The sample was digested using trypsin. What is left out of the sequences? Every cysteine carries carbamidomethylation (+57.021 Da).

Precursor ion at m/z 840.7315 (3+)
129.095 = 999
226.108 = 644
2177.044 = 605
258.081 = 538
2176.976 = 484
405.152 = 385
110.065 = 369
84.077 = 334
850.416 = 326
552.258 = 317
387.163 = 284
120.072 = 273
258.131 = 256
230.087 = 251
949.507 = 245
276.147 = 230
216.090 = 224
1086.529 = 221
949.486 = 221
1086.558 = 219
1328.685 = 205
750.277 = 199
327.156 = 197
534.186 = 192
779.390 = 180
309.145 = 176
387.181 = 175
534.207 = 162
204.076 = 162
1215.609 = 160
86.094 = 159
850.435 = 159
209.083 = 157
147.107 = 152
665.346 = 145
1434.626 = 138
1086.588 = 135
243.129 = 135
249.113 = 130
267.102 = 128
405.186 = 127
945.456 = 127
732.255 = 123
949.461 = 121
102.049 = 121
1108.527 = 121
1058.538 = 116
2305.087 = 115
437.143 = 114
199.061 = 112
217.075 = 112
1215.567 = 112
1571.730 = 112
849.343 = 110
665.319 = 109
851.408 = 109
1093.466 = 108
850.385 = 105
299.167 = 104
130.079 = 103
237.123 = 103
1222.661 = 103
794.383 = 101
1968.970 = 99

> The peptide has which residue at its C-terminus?
The residue is lysine (K).

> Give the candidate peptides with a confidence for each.
1. TNKPCFESEVLEHVANLFEEK, probability 99%

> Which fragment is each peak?
2177.044 -> y18 | 552.258 -> y4 | 949.507 -> y8 | 1086.558 -> y9 | 1328.685 -> y11 | 750.277 -> int. PCFESE | 779.390 -> y6 | 387.181 -> y3-H2O | 534.207 -> int. PCFE | 1215.609 -> y10 | 86.094 -> imm L/I | 850.435 -> y7 | 665.346 -> y5 | 2305.087 -> y19 | 1571.730 -> b13 | 1093.466 -> b9 | 1968.970 -> b17

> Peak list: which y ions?
y4, y5, y6, y7, y8, y9, y10, y11, y18 and y19.